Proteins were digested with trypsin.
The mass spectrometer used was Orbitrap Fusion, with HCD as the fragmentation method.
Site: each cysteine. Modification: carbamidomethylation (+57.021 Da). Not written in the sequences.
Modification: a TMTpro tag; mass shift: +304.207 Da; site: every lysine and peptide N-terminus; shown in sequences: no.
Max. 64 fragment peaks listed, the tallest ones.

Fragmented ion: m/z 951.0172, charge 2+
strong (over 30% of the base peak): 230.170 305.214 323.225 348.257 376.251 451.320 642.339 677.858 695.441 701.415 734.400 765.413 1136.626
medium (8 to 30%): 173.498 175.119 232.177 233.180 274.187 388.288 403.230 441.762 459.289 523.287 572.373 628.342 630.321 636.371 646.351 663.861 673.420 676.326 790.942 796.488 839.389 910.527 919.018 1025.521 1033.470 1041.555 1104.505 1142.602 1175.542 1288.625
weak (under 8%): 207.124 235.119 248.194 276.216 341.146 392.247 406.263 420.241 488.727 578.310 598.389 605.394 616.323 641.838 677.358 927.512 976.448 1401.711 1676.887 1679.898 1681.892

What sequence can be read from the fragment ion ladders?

The precursor sits at m/z 951.0172 with charge 2+, so the neutral mass is 1900.020 Da.

y-ion ladder, read starting at the C-terminus, from H2O plus a proton (19.018):
y1 451.320: +432.302 = K(+304.21)
y2 598.389: +147.069 = F
y3 695.441: +97.052 = P
y4 796.488: +101.047 = T
y5 910.527: +114.039 = N
y7 1136.626: +226.099 = a gap consistent with E + P
Remainder from the last y ion to MH+: 764.40 = a gap that this step does not resolve

Series: b; read from: N-terminus; start: a proton (1.007):
b1 376.251: +375.244 = A with the terminal +304.21
b2 523.287: +147.036 = M(+15.99)
b3 636.371: +113.084 = L/I
b4 765.413: +129.042 = E

Putting the steps together: AM[Oxidation]LE<gap 226.099>NTPFK. This is not a full sequence. Leu and Ile weigh the same, so both are written L.

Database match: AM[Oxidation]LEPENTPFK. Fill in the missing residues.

PE accounts for the 226.099 gap (calc. 226.095).
The peptide's calculated mass is 1900.026 Da.

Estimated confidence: 99%
Ion assignments: 451.32 = y1 | 598.39 = y2 | 695.44 = y3 | 796.49 = y4 | 910.53 = y5 | 1136.63 = y7 | 376.25 = b1 | 523.29 = b2 | 636.37 = b3 | 765.41 = b4 | 459.29 = b2-CH4SO | 572.37 = b3-CH4SO | 701.42 = b4-CH4SO | 927.51 = b6-CH4SO | 1041.56 = b7-CH4SO | 1142.60 = b8-CH4SO | 348.26 = a1 | 919.02 = prec-CH4SO^2 | 341.15 = int PEN | 305.21 = cleaved tag